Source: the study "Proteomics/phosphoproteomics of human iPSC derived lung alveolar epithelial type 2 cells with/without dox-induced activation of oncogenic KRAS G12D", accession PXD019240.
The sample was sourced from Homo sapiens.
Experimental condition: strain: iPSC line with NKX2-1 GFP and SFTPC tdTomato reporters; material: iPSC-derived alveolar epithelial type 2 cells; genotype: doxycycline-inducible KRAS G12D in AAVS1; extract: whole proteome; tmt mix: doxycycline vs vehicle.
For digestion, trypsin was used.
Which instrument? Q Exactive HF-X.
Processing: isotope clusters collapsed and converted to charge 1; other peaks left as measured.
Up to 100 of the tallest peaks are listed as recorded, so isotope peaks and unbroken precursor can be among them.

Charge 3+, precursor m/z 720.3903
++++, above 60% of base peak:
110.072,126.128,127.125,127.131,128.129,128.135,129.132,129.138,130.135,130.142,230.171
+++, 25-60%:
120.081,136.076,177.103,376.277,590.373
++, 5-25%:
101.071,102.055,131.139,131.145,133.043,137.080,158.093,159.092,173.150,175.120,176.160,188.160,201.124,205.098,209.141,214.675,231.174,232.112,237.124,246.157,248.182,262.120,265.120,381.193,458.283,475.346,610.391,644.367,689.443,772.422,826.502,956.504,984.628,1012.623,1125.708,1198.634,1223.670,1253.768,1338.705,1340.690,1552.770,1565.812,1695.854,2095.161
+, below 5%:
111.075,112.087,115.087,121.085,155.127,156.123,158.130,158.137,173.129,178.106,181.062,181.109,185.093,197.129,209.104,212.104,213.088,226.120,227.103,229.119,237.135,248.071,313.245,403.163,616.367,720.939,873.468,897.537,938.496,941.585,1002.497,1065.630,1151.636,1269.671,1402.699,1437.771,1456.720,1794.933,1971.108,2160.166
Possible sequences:
1) (+229.16)-K(+100.02)WQTM(+15.99)IEAHVDVK(+229.16)	probable
Elemental formula: C91[13C]8H157N21[15N]2O28S
Theoretical neutral mass: 2158.1498 Da
Backbone bonds with an ion: 10 of 12
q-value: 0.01
Species: Homo sapiens
Precursor neutral mass: 2158.149 Da
Order taken from the database: M5-E7
What each peak is: 376.28 y1, 475.35 y2, 590.37 y3, 689.44 y4, 826.50 y5, 897.54 y6, 458.28 b1, 644.37 b2, 772.42 b3, 873.47 b4, 1269.67 y9-NH3, 956.50 b5-CH4SO, 1002.50 b5-H2O, 1198.63 b7-CH4SO, 1552.77 b10-NH3, 616.37 a2, 101.07 immonium Q, 102.06 immonium E, 110.07 immonium H, 159.09 immonium W, 230.17 whole tag, 126.13 reporter ion, 127.13 reporter ion, 127.13 reporter ion, 128.13 reporter ion, 128.14 reporter ion, 129.13 reporter ion, 129.14 reporter ion, 130.14 reporter ion, 130.14 reporter ion, 131.14 reporter ion, 131.15 reporter ion, 111.08 immonium H isotope, 231.17 whole tag isotope